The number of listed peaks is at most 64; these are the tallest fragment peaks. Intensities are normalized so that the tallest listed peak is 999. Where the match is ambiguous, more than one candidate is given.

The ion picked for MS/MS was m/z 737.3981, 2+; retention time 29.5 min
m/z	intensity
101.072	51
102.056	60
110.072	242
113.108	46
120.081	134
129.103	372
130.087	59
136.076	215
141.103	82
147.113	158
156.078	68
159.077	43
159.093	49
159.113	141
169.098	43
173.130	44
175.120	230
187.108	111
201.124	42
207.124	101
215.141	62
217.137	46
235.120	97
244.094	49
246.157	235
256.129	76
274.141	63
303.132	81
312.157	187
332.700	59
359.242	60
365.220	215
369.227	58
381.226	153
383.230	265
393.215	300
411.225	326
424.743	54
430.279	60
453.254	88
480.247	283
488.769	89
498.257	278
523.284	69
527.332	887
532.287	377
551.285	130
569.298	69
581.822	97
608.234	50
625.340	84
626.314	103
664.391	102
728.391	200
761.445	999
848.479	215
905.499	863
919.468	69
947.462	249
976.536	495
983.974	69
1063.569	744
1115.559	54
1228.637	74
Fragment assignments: 175.12: y1 +R, 246.16: y2 +A, 359.24: y3 +I, 430.28: y4 +A, 527.33: y5 +P, 664.39: y6 +H, 761.45: y7 +P, 381.23: y7^2, 848.48: y8 +S, 424.74: y8^2, 905.50: y9 +G, 453.25: y9^2, 976.54: y10 +A, 488.77: y10^2, 1063.57: y11 +S, 532.29: y11^2, 581.82: y12^2 +V, 625.34: y13^2 +S, 312.16: b3 +[Gln->pyro-Glu]-QLS, 411.23: b4 +V, 498.26: b5 +S, 569.30: b6 +A, 626.31: b7 +G, 947.46: b10 +SPH, 1115.56: b12 +PA, 1228.64: b13 +I, 523.28: y11-H2O^2, 393.22: b4-H2O, 480.25: b5-H2O, 551.29: b6-H2O, 383.23: a4, 919.47: a10, 728.39: p-H2O^2, 141.10: internal-PA-CO, 159.08: internal-SA, 159.11: internal-SV-CO, 169.10: internal-PA, 173.13: internal-LS-CO, 187.11: internal-SV, 201.12: internal-LS, 207.12: internal-PH-CO, 235.12: internal-PH, 256.13: internal-SVS-H2O, 274.14: internal-SVS, 303.13: internal-SAGS, 101.07: imm(Q), 110.07: imm(H)
Ranked matches:
* [Gln->pyro-Glu]-QLSVSAGSPHPAIAR (confidence 0.99)
Mods: cyclisation to pyroglutamate on the N-terminus; Formula: C64H104N20O20; Monoisotopic mass: 1472.7736 Da; Matched intensity: 85%; Cleavages seen: 13 of 14; Precursor neutral mass: 1472.782 Da; Stretches of unproven order: Q1-L2

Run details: Sample from Homo sapiens. Recorded for this sample: material: blood plasma. Frag. method: HCD.